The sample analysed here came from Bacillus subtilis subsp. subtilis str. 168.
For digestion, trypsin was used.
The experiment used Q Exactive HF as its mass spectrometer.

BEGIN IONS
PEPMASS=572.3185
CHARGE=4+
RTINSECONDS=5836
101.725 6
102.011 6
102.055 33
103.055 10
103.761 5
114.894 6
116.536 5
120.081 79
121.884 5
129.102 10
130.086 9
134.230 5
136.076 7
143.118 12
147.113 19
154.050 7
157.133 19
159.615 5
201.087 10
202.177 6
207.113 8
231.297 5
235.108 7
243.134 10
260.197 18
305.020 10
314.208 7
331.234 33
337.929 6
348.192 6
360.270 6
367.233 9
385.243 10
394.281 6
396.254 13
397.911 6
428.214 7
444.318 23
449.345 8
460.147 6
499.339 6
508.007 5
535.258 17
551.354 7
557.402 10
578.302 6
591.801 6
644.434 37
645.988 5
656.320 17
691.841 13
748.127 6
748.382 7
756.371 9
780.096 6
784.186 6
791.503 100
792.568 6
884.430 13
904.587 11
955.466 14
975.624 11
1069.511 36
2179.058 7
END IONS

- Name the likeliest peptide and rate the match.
  1) SM[Oxidation]TGHLLGAAGGIEAIFSILAIK | very high

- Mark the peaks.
  102.055 is immonium E; 120.081 is immonium F; 129.102 is y1-H2O; 130.086 is y1-NH3; 147.113 is y1; 201.087 is int(EA); 207.113 is int(FS-CO); 235.108 is int(FS); 243.134 is int(IE); 260.197 is y2; 314.208 is y3-NH3; 331.234 is y3; 348.192 is int(IFS); 385.243 is int(SILA); 396.254 is y7 2+; 444.318 is y4; 535.258 is b12 2+; 557.402 is y5; 591.801 is b13 2+; 644.434 is y6; 656.320 is b14 2+; 691.841 is b15 2+; 748.382 is b16 2+; 756.371 is b7; 791.503 is y7; 884.430 is b9; 904.587 is y8; 955.466 is b10; 975.624 is y9; 1069.511 is b12

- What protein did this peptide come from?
  3-oxoacyl-[acyl-carrier-protein] synthase 2 (fabF, O34340), residues 336 to 358.